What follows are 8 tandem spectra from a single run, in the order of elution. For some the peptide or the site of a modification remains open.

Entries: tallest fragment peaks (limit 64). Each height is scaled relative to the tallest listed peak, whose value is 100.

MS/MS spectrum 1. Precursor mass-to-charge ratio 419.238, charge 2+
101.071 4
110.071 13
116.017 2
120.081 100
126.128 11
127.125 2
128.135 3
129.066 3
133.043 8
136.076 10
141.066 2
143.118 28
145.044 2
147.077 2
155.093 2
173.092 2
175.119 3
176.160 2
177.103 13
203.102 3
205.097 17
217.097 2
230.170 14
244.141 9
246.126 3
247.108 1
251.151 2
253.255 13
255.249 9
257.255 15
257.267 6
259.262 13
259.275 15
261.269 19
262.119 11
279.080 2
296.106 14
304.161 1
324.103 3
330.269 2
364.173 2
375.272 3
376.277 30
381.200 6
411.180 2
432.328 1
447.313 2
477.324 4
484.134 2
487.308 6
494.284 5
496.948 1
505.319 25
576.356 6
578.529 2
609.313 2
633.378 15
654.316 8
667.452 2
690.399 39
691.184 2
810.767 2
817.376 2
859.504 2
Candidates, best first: no confident match

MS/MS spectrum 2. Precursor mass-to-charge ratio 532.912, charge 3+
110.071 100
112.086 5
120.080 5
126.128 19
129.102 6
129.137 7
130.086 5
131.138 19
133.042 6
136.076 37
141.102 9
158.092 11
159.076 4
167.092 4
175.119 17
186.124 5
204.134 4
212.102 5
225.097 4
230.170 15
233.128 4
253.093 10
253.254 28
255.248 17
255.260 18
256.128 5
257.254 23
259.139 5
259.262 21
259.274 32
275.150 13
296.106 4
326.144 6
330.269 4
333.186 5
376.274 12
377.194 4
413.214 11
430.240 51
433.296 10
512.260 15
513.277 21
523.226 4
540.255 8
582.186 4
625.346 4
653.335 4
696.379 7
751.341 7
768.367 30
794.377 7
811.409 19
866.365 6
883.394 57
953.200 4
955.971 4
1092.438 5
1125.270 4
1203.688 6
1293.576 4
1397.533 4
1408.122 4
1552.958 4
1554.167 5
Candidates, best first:
1. RYGYLDDHM(ox)PGTR (prob. 98%)
Modified residues: oxidation on M9
Bonds covered: 8 of 12
Peaks accounted for: 110.07 (immonium H); 112.09 (immonium R-NH3); 136.08 (immonium Y); 158.09 (y1-NH3); 159.08 (GT internal); 175.12 (y1); 225.10 (DH-CO internal); 253.09 (DH internal); 256.13 (PGT internal); 259.14 (y2-NH3); 333.19 (y3); 377.19 (b3); 413.21 (y4-NH3); 430.24 (y4); 512.26 (a4); 513.28 (y5-CH4SO); 523.23 (b4-NH3); 540.26 (b4); 625.35 (a5); 653.34 (b5); 751.34 (b6-NH3); 768.37 (b6); 866.37 (b7-NH3); 883.39 (b7)

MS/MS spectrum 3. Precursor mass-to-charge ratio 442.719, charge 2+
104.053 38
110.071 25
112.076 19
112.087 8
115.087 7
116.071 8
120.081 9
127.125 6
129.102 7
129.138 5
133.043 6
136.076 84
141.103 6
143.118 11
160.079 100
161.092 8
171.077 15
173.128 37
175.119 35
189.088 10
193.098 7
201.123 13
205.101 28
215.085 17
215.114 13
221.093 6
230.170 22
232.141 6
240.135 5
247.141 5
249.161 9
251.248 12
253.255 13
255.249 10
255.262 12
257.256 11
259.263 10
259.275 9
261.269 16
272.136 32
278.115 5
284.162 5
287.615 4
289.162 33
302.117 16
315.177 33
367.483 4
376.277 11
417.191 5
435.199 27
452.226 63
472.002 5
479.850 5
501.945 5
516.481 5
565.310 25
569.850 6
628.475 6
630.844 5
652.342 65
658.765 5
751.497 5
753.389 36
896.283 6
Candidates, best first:
1. MTSLYGGR (prob. 99%)
Modified residues: none
Bonds covered: 7 of 7
Peaks accounted for: 104.05 (immonium M); 112.09 (immonium R-NH3); 136.08 (immonium Y); 161.09 (TS-CO internal); 171.08 (TS-H2O internal); 173.13 (SL-CO internal); 175.12 (y1); 189.09 (TS internal); 193.10 (YG-CO internal); 201.12 (SL internal); 205.10 (a2); 215.09 (b2-H2O); 215.11 (y2-NH3); 221.09 (YG internal); 232.14 (y2); 272.14 (y3-NH3); 278.12 (YGG internal); 289.16 (y3); 302.12 (b3-H2O); 435.20 (y4-NH3); 452.23 (y4); 565.31 (y5); 652.34 (y6); 753.39 (y7)

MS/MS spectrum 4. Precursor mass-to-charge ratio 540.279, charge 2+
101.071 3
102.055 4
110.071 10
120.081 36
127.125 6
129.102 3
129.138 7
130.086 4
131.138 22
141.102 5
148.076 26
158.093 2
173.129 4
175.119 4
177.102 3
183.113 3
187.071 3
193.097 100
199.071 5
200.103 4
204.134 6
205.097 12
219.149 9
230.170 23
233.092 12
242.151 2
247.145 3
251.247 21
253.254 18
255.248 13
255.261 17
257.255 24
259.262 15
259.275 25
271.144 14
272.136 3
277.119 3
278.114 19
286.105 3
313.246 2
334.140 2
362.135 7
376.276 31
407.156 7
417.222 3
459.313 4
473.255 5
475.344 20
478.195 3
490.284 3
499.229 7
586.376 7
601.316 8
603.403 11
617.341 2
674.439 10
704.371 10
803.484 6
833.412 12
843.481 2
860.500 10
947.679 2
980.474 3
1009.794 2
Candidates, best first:
1. VFESSIQNR (prob. 90%)
Modified residues: none
Bonds covered: 6 of 8
Peaks accounted for: 101.07 (immonium Q); 102.06 (immonium E); 120.08 (immonium F); 158.09 (y1-NH3); 175.12 (y1); 219.15 (a2); 247.15 (b2); 272.14 (y2-NH3); 417.22 (y3); 617.34 (y5); 704.37 (y6); 833.41 (y7); 980.47 (y8)

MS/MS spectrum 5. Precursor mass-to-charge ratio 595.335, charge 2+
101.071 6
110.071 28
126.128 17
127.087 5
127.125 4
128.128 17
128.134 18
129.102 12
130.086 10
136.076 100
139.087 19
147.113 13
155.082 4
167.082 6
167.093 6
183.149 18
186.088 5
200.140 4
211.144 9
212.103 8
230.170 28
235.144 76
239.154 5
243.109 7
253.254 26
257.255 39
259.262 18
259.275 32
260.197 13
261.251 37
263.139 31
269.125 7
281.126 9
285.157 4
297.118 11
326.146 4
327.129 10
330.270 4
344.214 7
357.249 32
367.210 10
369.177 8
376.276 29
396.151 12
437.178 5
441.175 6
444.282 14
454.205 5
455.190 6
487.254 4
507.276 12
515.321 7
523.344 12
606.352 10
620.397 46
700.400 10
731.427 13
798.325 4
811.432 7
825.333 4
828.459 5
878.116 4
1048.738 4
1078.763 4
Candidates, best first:
1. VYVQGGAASPLK (prob. 95%)
Modified residues: none
Bonds covered: 8 of 11
Taxon: Mytilus galloprovincialis
Peaks accounted for: 101.07 (immonium Q); 129.10 (y1-H2O); 130.09 (y1-NH3); 136.08 (immonium Y); 147.11 (y1); 186.09 (GGA internal); 235.14 (a2); 243.11 (QGG internal); 260.20 (y2); 263.14 (b2); 285.16 (VQG internal); 357.25 (y3); 444.28 (y4); 515.32 (y5); 700.40 (y8); 811.43 (y9-NH3); 828.46 (y9)

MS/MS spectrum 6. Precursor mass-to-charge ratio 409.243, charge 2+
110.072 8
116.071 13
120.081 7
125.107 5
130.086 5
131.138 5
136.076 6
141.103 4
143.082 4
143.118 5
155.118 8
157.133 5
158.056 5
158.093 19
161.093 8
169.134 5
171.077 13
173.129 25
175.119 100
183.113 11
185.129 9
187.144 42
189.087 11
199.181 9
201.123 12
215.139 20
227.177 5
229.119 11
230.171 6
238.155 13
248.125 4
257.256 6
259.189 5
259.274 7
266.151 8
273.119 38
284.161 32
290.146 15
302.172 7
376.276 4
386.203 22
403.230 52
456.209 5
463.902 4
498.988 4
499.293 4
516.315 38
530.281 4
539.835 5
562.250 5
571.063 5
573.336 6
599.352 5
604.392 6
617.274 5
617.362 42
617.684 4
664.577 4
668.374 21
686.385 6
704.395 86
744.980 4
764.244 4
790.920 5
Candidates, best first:
1. LSTLLDR (prob. 98%)
Modified residues: none
Bonds covered: 6 of 6
Peaks accounted for: 158.09 (y1-NH3); 161.09 (ST-CO internal); 171.08 (ST-H2O internal); 173.13 (a2); 175.12 (y1); 183.11 (b2-H2O); 187.14 (TL-CO internal); 189.09 (ST internal); 199.18 (LL-CO internal); 201.12 (b2); 215.14 (TL internal); 227.18 (LL internal); 229.12 (LD internal); 273.12 (y2-NH3); 284.16 (b3-H2O); 290.15 (y2); 302.17 (b3); 386.20 (y3-NH3); 403.23 (y3); 516.32 (y4); 599.35 (y5-H2O); 617.36 (y5); 686.39 (y6-H2O); 704.40 (y6)

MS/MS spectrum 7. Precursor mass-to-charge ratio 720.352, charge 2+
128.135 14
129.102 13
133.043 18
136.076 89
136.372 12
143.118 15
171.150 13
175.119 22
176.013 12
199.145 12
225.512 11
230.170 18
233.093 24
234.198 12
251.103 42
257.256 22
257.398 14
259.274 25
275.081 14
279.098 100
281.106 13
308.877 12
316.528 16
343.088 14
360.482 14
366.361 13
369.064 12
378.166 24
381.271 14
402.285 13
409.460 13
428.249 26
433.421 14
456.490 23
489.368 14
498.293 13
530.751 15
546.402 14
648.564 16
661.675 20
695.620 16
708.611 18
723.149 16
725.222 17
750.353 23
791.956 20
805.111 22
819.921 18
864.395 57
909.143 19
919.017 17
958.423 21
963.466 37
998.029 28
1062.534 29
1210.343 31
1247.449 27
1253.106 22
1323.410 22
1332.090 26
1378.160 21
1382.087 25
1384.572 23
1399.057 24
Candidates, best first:
1. YDVVVNC(cam)TGLGSR (prob. 90%)
Modified residues: carbamidomethylation on C7
Bonds covered: 6 of 12
Taxon: Mytilus galloprovincialis
Peaks accounted for: 133.04 (immonium C(cam)); 136.08 (immonium Y); 175.12 (y1); 251.10 (a2); 279.10 (b2); 378.17 (b3); 750.35 (y7); 864.40 (y8); 963.47 (y9); 1062.53 (y10)

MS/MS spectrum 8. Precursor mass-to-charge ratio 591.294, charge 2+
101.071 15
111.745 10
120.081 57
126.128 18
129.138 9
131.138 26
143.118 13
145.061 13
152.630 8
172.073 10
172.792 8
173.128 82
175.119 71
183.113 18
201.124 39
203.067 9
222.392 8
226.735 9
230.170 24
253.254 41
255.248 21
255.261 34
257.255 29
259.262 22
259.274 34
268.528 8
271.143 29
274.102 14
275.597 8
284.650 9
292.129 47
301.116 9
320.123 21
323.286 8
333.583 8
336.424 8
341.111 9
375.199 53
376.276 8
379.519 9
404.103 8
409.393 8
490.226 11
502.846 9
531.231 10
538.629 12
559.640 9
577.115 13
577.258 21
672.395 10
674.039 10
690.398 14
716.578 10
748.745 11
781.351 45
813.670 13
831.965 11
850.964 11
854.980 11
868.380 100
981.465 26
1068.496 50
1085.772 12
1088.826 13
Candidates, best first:
1. ISLSGFSDAER (prob. 99%)
Modified residues: none
Bonds covered: 8 of 10
Taxon: Mytilus galloprovincialis
Peaks accounted for: 120.08 (immonium F); 145.06 (SG internal); 173.13 (a2); 175.12 (y1); 183.11 (b2-H2O); 201.12 (b2); 203.07 (SD internal); 274.10 (SDA internal); 292.13 (SGF internal); 375.20 (y3); 490.23 (y4); 577.26 (y5); 781.35 (y7); 868.38 (y8); 981.47 (y9); 1068.50 (y10)

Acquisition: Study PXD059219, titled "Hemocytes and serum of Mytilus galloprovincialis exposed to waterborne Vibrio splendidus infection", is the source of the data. Sample: Mytilus galloprovincialis. Recorded for this sample: run type: fraction series; material: hemocytes; tmt mix: 5 control and 5 Vibrio splendidus infected pools; fraction: high pH fraction 2. The enzyme used for digestion was trypsin. Run on LTQ Orbitrap Elite.